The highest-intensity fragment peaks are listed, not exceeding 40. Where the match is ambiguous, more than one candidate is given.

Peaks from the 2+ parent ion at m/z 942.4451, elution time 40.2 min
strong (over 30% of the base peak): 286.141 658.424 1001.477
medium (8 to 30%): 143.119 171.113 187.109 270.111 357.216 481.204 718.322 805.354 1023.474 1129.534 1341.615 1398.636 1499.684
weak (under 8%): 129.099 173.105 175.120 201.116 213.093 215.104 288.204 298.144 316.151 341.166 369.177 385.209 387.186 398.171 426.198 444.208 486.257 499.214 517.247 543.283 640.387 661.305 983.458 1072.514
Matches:
* AVDVTGPDGAPVSGGSGGGGGGR	0.99
PTMs: none
Calculated mass: 1882.8769 Da
Intensity explained: 65%
Marked peaks:
mz,ion
175.120,y1+
517.247,y7+
661.305,y9+
718.322,y10+
805.354,y11+
1001.477,y13+
1072.514,y14+
1129.534,y15+
1341.615,y17+
1398.636,y18+
1499.684,y19+
171.113,b2+
286.141,b3+
385.209,b4+
486.257,b5+
543.283,b6+
983.458,y13-H2O+
143.119,a2+
357.216,a4+
187.109,VS internal
215.104,VD internal
270.111,GPD internal
316.151,DVT internal

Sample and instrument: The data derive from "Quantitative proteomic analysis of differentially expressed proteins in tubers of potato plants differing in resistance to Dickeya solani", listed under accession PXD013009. Species sampled: Solanum tuberosum. Experimental condition: material: tuber tissue. Proteins were proteolysed with trypsin. Instrument: Q Exactive.